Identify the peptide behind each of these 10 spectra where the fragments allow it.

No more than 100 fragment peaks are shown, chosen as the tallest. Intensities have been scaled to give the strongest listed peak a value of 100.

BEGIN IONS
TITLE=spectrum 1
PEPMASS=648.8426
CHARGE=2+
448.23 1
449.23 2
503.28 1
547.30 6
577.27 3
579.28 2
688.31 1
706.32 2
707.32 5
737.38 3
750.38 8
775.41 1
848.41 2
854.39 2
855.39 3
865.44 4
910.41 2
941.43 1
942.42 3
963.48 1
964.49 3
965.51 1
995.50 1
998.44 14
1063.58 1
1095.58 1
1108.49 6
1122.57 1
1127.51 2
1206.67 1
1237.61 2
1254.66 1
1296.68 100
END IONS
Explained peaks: no assignments
Candidate: unidentified

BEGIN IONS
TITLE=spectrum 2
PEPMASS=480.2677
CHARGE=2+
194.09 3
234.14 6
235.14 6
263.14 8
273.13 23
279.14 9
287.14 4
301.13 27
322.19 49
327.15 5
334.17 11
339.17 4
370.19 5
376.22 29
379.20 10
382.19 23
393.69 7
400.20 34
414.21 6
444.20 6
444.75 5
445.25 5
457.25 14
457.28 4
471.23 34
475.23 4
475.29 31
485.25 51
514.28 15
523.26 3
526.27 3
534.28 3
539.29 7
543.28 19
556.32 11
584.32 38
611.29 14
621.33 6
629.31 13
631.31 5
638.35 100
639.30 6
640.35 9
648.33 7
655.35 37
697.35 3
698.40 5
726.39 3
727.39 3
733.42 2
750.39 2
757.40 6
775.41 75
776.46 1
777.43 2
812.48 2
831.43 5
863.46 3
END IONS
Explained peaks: [(234.14, "y2 +SK"), (376.22, "y4 +AA"), (475.29, "y5 +V"), (638.35, "y6 +Y"), (775.41, "y7 +H"), (444.75, "y8^2 +L"), (322.19, "b3 +ALH"), (485.25, "b4 +Y"), (584.32, "b5 +V"), (655.35, "b6 +A"), (726.39, "b7 +A"), (457.28, "y5-18"), (757.40, "y7-18"), (379.20, "y7-18^2"), (457.25, "a4"), (556.32, "a5"), (698.40, "a7"), (273.13, "int(HY-28)"), (301.13, "int(HY)"), (400.20, "int(HYV)"), (414.21, "int(LHY)"), (471.23, "int(HYVA)"), (445.25, "y8^2 M+1")]
Candidate: ALHYVAASK (high)
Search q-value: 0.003
From protein: L-amino-acid oxidase (Il4i1, O09046)

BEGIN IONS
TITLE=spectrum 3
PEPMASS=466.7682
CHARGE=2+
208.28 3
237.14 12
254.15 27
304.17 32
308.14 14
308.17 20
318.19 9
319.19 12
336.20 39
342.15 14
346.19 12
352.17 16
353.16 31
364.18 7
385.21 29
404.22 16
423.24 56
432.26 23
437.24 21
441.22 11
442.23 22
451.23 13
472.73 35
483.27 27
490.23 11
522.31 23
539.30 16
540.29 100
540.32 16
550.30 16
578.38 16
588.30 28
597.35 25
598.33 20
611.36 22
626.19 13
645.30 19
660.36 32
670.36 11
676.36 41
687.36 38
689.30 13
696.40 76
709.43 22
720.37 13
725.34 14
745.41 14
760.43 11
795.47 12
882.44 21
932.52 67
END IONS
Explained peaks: [(696.40, "y6"), (795.47, "y7 +V"), (336.20, "b3 +HVV"), (483.27, "b4 +F"), (540.29, "b5 +G"), (687.36, "b6 +F"), (318.19, "b3-18"), (932.52, "p")]
Candidate: HVVFGFVK (fairly high)
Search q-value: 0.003
From protein: E3 SUMO-protein ligase RanBP2 (Ranbp2, Q9ERU9)

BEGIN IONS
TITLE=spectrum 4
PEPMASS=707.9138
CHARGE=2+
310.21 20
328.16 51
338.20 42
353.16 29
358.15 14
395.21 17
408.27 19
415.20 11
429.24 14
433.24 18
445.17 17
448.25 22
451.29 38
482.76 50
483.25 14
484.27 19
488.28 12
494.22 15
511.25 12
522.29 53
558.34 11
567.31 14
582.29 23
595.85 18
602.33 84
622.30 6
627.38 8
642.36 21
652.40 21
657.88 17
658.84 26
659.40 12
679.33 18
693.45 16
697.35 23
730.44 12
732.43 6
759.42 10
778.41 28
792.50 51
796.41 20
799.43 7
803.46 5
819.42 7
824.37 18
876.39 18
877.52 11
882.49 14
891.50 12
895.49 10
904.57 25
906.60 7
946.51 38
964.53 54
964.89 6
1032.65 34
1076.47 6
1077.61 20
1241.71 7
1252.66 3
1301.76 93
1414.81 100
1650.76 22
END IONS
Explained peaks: [(602.33, "y5"), (730.44, "y6 +K"), (964.53, "y8 +SF"), (482.76, "y8^2"), (1077.61, "y9 +L"), (595.85, "y10^2 +L"), (652.40, "y11^2 +L"), (451.29, "b4"), (946.51, "y8-18"), (310.21, "a3"), (1414.81, "p")]
Candidate: (-17.03)-QLLLSFKPVMQK (medium)

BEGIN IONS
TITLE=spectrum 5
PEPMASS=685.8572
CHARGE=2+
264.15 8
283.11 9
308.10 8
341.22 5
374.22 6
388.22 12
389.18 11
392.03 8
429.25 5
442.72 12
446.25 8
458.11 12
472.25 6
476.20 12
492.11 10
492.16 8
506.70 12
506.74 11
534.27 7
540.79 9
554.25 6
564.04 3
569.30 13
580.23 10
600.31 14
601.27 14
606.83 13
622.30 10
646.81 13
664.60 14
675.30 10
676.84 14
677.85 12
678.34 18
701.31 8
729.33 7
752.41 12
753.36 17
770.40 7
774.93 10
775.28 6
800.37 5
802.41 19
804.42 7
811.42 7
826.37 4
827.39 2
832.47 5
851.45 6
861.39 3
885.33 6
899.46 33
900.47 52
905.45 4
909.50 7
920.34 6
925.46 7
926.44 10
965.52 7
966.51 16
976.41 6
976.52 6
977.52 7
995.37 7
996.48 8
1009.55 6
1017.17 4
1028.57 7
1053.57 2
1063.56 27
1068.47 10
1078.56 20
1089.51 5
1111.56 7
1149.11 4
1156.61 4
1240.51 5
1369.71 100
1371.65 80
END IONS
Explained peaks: [(802.41, "y7"), (899.46, "y8 +P"), (472.25, "b4"), (569.30, "b5 +P"), (851.45, "b8 +PQG"), (389.18, "y3-18"), (1009.55, "y9-18")]
Candidate: SQQKPPQGIEMK (very low)

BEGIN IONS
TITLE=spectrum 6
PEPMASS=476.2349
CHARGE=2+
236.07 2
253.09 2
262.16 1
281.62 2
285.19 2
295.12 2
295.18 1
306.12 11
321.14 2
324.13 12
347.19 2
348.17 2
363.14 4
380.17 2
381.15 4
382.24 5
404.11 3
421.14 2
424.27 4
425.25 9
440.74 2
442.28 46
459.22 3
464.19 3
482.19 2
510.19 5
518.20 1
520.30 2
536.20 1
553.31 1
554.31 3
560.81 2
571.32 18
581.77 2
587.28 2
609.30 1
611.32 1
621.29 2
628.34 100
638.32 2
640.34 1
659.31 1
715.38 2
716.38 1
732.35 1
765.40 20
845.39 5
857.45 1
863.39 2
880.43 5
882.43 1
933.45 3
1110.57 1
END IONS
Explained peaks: [(442.28, "y4"), (571.32, "y5 +E"), (628.34, "y6 +G"), (765.40, "y7 +H"), (880.43, "y8 +D"), (324.13, "b3 +ADH"), (381.15, "b4 +G"), (510.19, "b5 +E"), (424.27, "y4-18"), (425.25, "y4-17"), (553.31, "y5-18"), (611.32, "y6-17"), (863.39, "y8-17"), (306.12, "b3-18"), (363.14, "b4-18"), (295.12, "b6-18^2"), (380.17, "b8-18^2"), (253.09, "int(DH)")]
Candidate: ADHGEPIGR (fairly high)
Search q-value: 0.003
From protein: Heat shock protein HSP 90-beta (Hsp90ab1, P11499)

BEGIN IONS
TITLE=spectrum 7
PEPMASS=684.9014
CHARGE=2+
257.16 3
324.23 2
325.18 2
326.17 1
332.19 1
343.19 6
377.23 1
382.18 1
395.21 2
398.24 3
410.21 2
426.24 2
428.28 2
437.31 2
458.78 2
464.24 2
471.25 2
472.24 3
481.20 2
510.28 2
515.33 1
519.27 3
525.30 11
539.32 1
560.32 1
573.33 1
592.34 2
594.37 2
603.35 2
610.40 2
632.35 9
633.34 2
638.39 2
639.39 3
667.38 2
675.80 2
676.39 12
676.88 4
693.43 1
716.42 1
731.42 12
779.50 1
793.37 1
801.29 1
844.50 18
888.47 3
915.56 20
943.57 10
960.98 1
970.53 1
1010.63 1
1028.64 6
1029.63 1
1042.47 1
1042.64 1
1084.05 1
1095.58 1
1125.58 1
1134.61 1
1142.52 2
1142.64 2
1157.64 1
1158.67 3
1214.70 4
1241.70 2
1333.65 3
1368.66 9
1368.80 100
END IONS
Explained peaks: no assignments
Candidate: none found

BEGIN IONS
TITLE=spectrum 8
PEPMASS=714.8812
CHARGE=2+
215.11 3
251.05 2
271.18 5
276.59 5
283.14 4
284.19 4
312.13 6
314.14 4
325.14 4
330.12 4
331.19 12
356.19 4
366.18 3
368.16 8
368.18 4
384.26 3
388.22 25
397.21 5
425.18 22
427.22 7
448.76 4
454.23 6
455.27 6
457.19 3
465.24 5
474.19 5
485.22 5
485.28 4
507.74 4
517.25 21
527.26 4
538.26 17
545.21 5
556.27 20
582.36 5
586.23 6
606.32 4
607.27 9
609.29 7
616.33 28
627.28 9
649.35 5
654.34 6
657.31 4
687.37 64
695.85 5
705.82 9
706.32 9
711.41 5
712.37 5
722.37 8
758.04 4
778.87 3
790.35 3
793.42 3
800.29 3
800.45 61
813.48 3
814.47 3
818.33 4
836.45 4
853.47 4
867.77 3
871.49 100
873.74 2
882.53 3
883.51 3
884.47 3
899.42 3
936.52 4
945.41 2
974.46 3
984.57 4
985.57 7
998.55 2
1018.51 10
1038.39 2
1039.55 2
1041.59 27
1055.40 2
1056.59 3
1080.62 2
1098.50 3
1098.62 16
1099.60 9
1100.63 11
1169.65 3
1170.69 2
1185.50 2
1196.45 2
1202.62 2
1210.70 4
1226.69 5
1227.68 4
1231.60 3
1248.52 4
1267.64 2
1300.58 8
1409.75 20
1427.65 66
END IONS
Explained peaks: no assignments
Candidate: unidentified

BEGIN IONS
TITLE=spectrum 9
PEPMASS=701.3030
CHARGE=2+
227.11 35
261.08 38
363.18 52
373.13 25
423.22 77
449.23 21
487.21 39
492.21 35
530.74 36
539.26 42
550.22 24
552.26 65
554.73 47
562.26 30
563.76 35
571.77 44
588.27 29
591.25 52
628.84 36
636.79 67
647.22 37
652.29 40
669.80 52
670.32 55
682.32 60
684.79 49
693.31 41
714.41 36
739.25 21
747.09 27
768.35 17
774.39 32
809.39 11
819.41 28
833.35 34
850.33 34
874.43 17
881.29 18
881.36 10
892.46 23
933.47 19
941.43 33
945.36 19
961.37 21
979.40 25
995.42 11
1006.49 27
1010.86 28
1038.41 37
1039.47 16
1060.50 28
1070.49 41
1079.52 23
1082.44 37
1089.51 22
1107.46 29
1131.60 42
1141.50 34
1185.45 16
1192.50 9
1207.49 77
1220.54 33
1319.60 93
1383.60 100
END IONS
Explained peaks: [(423.22, "y3 +FEK"), (552.26, "y4 +E"), (1070.49, "y8"), (1141.50, "y9 +A"), (636.79, "y10^2 +M"), (850.33, "b7"), (979.40, "b8 +E"), (1006.49, "y8-64"), (562.26, "y9-18^2"), (961.37, "b8-18"), (554.73, "b9-18^2")]
Candidate: EMANM(+15.99)KEEFEK (high)
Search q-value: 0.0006
From protein: Myosin-1 (Myh1, Q5SX40)

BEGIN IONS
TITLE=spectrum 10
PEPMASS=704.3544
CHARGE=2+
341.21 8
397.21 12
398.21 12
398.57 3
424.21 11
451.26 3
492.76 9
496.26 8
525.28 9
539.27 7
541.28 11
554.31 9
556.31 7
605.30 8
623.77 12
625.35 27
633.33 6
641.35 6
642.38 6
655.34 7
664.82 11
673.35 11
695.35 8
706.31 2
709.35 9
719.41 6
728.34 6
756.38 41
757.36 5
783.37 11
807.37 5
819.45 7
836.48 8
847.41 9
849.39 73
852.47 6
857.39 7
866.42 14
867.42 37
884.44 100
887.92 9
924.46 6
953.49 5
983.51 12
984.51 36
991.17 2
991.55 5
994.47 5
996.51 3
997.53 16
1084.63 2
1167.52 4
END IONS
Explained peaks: [(554.31, "y4"), (625.35, "y5 +A"), (756.38, "y6 +M"), (884.44, "y7 +Q"), (983.51, "y8 +V"), (783.37, "b7"), (866.42, "y7-18"), (867.42, "y7-17"), (695.35, "p-18^2")]
Candidate: (-17.03)-QEALVQMAHLER (fairly high)
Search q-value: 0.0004
From protein: Leucine-rich repeat-containing protein 23 (Lrrc23, O35125)

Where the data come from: Source species: Mus musculus. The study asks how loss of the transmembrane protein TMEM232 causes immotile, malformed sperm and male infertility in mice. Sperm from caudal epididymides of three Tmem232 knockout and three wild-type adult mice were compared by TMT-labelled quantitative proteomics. Cleaved with trypsin. For these measurements the instrument was timsTOF Pro. Note that fragments of known charge are reported as if singly charged.